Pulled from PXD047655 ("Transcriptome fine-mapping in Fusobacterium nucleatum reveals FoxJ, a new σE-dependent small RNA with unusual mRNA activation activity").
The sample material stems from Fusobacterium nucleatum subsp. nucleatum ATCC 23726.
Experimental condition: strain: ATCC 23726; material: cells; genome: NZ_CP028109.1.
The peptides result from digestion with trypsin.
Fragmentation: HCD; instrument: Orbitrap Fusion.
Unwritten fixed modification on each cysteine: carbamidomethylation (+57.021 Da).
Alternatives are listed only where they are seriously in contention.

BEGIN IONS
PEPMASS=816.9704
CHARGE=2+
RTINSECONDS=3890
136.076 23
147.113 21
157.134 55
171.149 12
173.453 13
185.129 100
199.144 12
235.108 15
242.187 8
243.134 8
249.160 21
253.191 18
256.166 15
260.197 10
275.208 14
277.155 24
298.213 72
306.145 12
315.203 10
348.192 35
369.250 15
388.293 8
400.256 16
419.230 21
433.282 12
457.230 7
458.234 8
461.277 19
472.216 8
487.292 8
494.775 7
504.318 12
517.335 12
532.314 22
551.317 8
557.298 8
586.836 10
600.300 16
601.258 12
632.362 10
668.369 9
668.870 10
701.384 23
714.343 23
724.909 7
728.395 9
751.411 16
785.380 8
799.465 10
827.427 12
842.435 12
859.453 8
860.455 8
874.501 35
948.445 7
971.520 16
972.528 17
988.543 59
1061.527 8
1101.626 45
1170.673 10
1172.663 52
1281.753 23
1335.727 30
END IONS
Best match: ALLYAINGGKDELKK, uncertain or ALLYAINGGKDEIKK, uncertain
These differ only by I and L, which have the same mass.
Marked peaks (first sequence): imm(Y) = 136.076 | y1 = 147.113 | a2 = 157.134 | b2 = 185.129 | internal YA = 235.108 | internal LK = 242.187 | internal EL = 243.134 | internal LY-CO = 249.160 | y2 = 275.208 | internal LY = 277.155 | b3 = 298.213 | internal LYA = 348.192 | y3 = 388.293 | a4 = 433.282 | b4 = 461.277 | y9++ = 494.775 | a5 = 504.318 | y4 = 517.335 | b5 = 532.314 | y10++ = 551.317 | y11++ = 586.836 | y5 = 632.362 | y12++ = 668.369 | y12++ iso1 = 668.870 | y13++ = 724.909 | y7-H2O = 799.465 | y8 = 874.501 | y9-NH3 = 971.520 | y9-NH3 iso1 = 972.528 | y9 = 988.543 | y10 = 1101.626 | y11 = 1172.663 | y12 = 1335.727